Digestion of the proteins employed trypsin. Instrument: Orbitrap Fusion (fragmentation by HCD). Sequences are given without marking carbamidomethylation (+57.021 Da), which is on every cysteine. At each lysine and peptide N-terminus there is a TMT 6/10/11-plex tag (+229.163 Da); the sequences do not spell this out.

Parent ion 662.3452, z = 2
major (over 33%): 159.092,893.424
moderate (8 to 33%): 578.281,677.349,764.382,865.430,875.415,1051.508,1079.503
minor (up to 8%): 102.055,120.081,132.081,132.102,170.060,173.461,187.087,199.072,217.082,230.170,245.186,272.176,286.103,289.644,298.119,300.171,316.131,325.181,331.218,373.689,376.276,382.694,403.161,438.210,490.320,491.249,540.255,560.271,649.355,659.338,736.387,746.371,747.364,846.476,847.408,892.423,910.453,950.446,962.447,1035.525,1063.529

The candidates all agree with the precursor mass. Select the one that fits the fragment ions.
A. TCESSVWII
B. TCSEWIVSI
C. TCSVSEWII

Best fit: C

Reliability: 99%
Fragment assignments:
102.055,Imm-E
132.102,y1
159.092,Imm-W
199.072,internal SE-H2O
217.082,internal SE
230.170,cleaved tag
245.186,y2
272.176,internal WI-CO
298.119,internal EW-H2O
300.171,internal WI
316.131,internal EW
331.218,b1
403.161,internal SEW
491.249,b2
560.271,b3-H2O
578.281,b3
649.355,a4
659.338,b4-H2O
677.349,b4
736.387,a5
746.371,b5-H2O
764.382,b5
865.430,a6
875.415,b6-H2O
893.424,b6
1051.508,a7
1079.503,b7